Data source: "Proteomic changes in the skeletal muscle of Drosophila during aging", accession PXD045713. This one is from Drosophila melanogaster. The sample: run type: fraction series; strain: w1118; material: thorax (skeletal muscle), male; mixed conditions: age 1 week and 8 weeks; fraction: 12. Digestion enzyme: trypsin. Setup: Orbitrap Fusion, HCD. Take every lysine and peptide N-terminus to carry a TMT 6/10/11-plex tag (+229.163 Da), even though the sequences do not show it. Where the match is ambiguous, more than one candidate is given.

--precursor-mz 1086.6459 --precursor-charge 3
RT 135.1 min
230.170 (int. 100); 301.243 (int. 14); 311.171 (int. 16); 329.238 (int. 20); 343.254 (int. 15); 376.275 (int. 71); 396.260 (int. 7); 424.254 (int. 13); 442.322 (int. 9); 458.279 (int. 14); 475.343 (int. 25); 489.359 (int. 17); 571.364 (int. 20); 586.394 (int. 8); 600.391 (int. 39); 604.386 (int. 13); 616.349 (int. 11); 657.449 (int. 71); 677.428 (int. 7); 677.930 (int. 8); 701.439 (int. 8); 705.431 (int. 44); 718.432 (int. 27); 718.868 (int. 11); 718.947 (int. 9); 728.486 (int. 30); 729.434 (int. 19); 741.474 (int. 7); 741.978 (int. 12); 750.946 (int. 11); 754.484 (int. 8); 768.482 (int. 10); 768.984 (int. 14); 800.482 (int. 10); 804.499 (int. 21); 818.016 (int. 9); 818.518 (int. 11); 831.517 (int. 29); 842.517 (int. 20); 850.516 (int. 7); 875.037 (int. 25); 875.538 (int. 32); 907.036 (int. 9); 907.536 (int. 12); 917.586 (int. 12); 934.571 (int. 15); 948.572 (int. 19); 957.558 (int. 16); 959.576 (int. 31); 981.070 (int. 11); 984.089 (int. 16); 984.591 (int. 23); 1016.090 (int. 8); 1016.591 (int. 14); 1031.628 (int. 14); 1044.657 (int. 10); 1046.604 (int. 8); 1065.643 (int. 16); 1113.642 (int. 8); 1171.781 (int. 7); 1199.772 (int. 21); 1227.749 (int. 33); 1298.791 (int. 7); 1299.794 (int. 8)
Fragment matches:
mz,ion
376.28,y1 +K
475.34,y2 +V
604.39,y3 +E
705.43,y4 +T
804.50,y5 +V
917.59,y6 +L
1031.63,y7 +N
1227.75,y9 +PV
1298.79,y10 +A
329.24,b1 +V
458.28,b2 +E
616.35,b4 +TG
729.43,b5 +L
842.52,b6 +L
1199.77,b7 +K
600.39,b7++
677.43,b9++ +PG
750.95,b10++ +M[+15.9949]
800.48,b11++ +V
907.04,b13++ +VN
1016.09,b15++ +FA
301.24,a1
701.44,a5
1171.78,a7
311.17,int(PVN)
424.25,int(PVNL)
230.17,cleaved tag
677.93,b9++ 13C
907.54,b13++ 13C
1016.59,b15++ 13C
1299.79,y10 13C
First choice: VETGLLKPGM[+15.9949]VVNFAPVNLVTEVK (99%)
Precursor error: +2.5 ppm | Intensity explained: 53% | Bond coverage: 19 of 23 | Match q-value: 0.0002 | Protein: Elongation factor 1-alpha 2 (eEF1alpha2, P05303)